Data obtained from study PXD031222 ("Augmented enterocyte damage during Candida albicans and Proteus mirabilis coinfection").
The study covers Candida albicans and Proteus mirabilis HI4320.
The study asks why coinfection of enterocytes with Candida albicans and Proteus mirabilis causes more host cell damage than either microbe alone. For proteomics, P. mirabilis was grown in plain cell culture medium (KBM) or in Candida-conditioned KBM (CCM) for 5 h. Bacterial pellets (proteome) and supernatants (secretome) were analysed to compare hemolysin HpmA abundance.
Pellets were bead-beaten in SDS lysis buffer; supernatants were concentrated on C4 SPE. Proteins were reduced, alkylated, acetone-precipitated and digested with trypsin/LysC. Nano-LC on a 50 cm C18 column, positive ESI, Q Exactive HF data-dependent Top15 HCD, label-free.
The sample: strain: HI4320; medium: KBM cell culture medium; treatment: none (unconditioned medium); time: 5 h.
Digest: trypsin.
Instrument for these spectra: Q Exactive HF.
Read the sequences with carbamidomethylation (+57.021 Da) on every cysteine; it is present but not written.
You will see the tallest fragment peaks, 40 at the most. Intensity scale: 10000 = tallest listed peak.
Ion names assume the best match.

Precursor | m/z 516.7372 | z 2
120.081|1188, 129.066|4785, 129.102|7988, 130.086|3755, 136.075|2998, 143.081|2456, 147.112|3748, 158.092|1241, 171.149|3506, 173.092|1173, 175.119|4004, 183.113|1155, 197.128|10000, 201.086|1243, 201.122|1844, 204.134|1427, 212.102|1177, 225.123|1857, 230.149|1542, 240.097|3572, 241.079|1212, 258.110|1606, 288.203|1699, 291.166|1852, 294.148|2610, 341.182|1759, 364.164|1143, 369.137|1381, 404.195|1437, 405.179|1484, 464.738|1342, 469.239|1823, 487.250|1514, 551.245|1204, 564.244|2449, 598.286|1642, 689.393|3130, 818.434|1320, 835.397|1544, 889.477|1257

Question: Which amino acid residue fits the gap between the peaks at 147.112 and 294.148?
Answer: The spacing of 147.036 matches methionine (M) with oxidation, whose residue mass is 147.035.

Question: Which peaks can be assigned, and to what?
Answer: 147.112 (y1 +K), 294.148 (y2 +M[Oxidation]), 551.245 (y4 +EQ), 225.123 (b2 +[Gln->pyro-Glu]-QI), 129.102 (y1-H2O), 130.086 (y1-NH3), 230.149 (y2-CH4SO), 404.195 (y3-H2O), 405.179 (y3-NH3), 487.250 (y4-CH4SO), 197.128 (a2)

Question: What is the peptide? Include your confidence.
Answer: [Gln->pyro-Glu]-QIEQEQM[Oxidation]K (0.99)

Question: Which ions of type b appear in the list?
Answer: b2.

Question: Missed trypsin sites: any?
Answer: Missed sites: 0.

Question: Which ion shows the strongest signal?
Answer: Peak m/z 197.128 -> a2: the first 2 residues (QI), charge 1+, minus CO.